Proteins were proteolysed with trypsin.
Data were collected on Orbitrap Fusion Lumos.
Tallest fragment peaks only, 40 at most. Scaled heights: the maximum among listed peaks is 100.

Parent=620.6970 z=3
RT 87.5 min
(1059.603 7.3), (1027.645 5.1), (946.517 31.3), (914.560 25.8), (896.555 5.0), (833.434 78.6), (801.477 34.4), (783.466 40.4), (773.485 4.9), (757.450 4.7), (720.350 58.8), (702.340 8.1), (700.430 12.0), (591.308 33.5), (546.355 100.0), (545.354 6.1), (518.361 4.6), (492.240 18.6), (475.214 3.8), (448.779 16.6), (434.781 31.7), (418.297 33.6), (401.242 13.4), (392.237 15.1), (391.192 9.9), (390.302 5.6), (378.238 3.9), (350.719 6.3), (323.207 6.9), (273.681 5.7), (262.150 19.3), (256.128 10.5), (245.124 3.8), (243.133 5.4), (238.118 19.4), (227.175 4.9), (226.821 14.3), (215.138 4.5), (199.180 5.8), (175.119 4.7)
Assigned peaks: 175.12 = y_1, 199.18 = int. LI-CO, 215.14 = int. TL, 227.18 = int. LI, 238.12 = int. PGT-H2O, 243.13 = int. LE, 245.12 = y_2-NH3, 256.13 = int. PGT, 262.15 = y_2, 390.30 = a_1, 391.19 = y_3, 418.30 = b_1, 475.21 = y_4-NH3, 492.24 = y_4, 518.36 = a_2, 546.36 = b_2, 591.31 = y_5, 700.43 = b_4, 702.34 = y_6-H2O, 720.35 = y_6, 773.49 = a_5, 783.47 = b_5-H2O, 801.48 = b_5, 833.43 = y_7, 896.56 = b_6-H2O, 914.56 = b_6, 946.52 = y_8, 1027.65 = b_7, 1059.60 = y_9
Putative IDs:
* (+304.21)-IQPGTLILEVTESR (confidence 0.99)
Chemical formula: C76[13C]7H143N19[15N]2O26 | Share of listed intensity explained: 83% | Cleavages seen: 12 of 13 | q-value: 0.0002 | Precursor neutral mass: 1859.069 Da | Order not fixed by the main ion series: P3-G4